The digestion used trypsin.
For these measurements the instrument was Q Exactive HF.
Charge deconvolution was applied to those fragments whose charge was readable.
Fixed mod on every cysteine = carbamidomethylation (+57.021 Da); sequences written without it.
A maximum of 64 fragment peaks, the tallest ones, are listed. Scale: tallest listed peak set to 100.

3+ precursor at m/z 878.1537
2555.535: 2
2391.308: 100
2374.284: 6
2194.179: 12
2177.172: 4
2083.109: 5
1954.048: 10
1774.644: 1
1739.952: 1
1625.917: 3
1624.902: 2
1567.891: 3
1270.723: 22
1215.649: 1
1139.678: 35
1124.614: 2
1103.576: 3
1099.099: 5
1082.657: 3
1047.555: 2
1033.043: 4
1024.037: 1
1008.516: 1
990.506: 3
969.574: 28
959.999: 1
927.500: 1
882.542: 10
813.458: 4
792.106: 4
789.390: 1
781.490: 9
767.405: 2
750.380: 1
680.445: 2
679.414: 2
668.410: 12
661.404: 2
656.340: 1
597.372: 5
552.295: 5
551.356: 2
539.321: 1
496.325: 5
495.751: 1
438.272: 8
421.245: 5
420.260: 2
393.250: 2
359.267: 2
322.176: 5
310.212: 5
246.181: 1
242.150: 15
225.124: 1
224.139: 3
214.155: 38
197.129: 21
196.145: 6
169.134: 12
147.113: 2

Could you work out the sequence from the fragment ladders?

Precursor m/z 878.1537, charge 3+, neutral mass 2631.439 Da.

Take water plus a proton (19.018) as the start and read the y series from the C-terminus:
y1 147.113: +128.095 = K
y2 246.181: +99.068 = V
y3 359.267: +113.086 = L/I
y4 496.325: +137.058 = H
y5 597.372: +101.047 = T
y6 668.410: +71.038 = A
y7 781.490: +113.080 = L/I
y8 882.542: +101.052 = T
y9 969.574: +87.032 = S
y10 1082.657: +113.083 = L/I
y11 1139.678: +57.021 = G
y12 1270.723: +131.045 = M
y ion 1567.891: +297.168 = unidentified residues
y ion 1624.902: +57.011 = G
y ion 1954.048: +329.146 = unidentified residues
y ion 2391.308: +437.260 = unidentified residues
MH+ exceeds the last y ion by 241.14, corresponding to a gap, perhaps L/I + Q

In the b series, reading runs from the N-terminus and begins at a proton (1.007):
b2 242.150: +241.143 = a gap, perhaps L/I + Q
b4 438.272: +196.122 = a gap, perhaps P + V
b5 551.356: +113.084 = L/I
b6 679.414: +128.058 = Q

Partial sequence: [241.143][196.122]LQ[329.146]G[297.168]MGLSTLATHLVK. L is written for L/I.

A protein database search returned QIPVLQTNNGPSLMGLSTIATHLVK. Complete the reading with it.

241.143 Da is QI, whose residues add up to 241.143.
196.122 Da is PV, whose residues add up to 196.121.
329.146 Da is TNN, whose residues add up to 329.134.
297.168 Da is PSL, whose residues add up to 297.169.
The whole peptide comes to 2631.442 Da, against 2631.439 measured.

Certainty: 99%
Peak annotations: 147.113 y1 | 169.134 int. PV-CO | 197.129 int. PV | 214.155 a2 | 224.139 b2-H2O | 225.124 b2-NH3 | 242.150 b2 | 246.181 y2 | 310.212 int. IPV | 322.176 b3-NH3 | 359.267 y3 | 420.260 b4-H2O | 421.245 b4-NH3 | 438.272 b4 | 496.325 y4 | 539.321 int. PVLQT | 551.356 b5 | 597.372 y5 | 661.404 b6-H2O | 668.410 y6 | 679.414 b6 | 781.490 y7 | 882.542 y8 | 969.574 y9 | 1033.043 y20-NH3 2+ | 1047.555 b10-H2O | 1082.657 y10 | 1139.678 y11 | 1270.723 y12 | 1567.891 y15 | 1624.902 y16 | 1625.917 y16 13C | 1954.048 y19 | 2177.172 y21-H2O | 2374.284 y23-NH3 | 2391.308 y23